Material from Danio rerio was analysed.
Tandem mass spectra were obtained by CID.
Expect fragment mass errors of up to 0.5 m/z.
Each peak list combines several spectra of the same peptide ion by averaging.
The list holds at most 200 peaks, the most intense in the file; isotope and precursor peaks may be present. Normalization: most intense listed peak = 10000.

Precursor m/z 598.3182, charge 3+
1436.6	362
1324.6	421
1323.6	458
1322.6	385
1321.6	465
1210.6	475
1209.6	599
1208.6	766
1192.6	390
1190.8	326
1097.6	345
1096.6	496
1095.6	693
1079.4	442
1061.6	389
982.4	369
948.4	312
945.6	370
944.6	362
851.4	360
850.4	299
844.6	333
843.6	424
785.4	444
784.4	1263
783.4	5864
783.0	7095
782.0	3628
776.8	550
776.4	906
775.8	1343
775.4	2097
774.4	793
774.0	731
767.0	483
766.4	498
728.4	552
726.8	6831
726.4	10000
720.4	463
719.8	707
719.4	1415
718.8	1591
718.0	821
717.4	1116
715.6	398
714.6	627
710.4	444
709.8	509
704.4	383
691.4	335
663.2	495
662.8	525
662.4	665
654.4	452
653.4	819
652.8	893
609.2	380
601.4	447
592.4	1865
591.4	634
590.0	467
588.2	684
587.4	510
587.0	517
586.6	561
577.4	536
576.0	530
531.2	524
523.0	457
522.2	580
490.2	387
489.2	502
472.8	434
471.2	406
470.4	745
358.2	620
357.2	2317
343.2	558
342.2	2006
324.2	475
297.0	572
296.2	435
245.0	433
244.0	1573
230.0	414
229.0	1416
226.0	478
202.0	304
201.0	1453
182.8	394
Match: DLIFSDSATELMLLPK - 99%
PTMs: none | Molecular formula: C81H133N17O26S | Theoretical neutral mass: 1791.9328 Da | Explained intensity: 44% | Order taken from the database: D1-L2, S5-D6, S7-A8, P15-K16
Matched peaks:
  201.0 a2
  229.0 b2
  244.0 y2
  324.2 b3-H2O
  342.2 b3
  357.2 y3
  358.2 y3 M+1
  470.4 y4
  472.8 y8++
  489.2 b4
  592.4 parent-H2O+++
  601.4 y5
  652.8 y12++
  691.4 b6
  717.4 y13-H2O++
  718.8 b13++
  726.4 y13++
  775.4 b14++
  783.0 y14++
  843.6 y7
  944.6 y8
  1079.4 b10
  1192.6 b11
  1323.6 b12
  1324.6 b12 M+1
  1436.6 b13